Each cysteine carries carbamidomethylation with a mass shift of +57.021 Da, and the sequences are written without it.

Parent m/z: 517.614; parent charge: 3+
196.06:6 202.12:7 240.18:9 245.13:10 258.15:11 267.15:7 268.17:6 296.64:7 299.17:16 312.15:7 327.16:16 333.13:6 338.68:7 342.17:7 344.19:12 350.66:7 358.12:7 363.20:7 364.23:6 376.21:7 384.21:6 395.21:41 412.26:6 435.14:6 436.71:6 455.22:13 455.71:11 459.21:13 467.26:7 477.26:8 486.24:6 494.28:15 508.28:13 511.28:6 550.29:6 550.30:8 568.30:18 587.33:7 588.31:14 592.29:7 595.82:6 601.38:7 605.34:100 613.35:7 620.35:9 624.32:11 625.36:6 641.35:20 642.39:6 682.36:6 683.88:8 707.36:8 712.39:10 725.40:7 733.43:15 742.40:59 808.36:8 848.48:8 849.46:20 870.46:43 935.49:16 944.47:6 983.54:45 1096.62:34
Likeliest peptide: PSAAQLLQHPFVSR 99%
Mods: none; Intensity explained: 50%; Protein: Serine/threonine-protein kinase 10 (Stk10, O55098); Position in protein: 283-296
Peaks accounted for:
m/z 245.13: y2-NH3
m/z 299.17: a4
m/z 327.16: b4
m/z 344.19: y3-NH3
m/z 455.22: b5
m/z 508.28: y4
m/z 550.30: b6-H2O
m/z 568.30: b6
m/z 587.33: y5-H2O
m/z 588.31: y5-NH3
m/z 595.82: b11++
m/z 605.34: y5
m/z 683.88: y12++
m/z 742.40: y6
m/z 870.46: y7
m/z 983.54: y8
m/z 1096.62: y9

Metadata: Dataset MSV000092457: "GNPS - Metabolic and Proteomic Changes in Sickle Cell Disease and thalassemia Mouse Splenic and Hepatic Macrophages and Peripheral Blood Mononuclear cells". Taxonomy: Mus musculus. The study asks how macrophage metabolism and proteome are reprogrammed in two mouse models of beta-globin disorders: Berkeley sickle cell mice (Berk-ss) and beta-thalassemia mice (Hbbth3/+). Both are compared with background C57BL6/J mice. Spleen macrophages, liver macrophages and peripheral blood mononuclear cells were profiled by metabolomics and proteomics. The peptides come from proteins digested with trypsin. These spectra were measured on timsTOF Pro 2.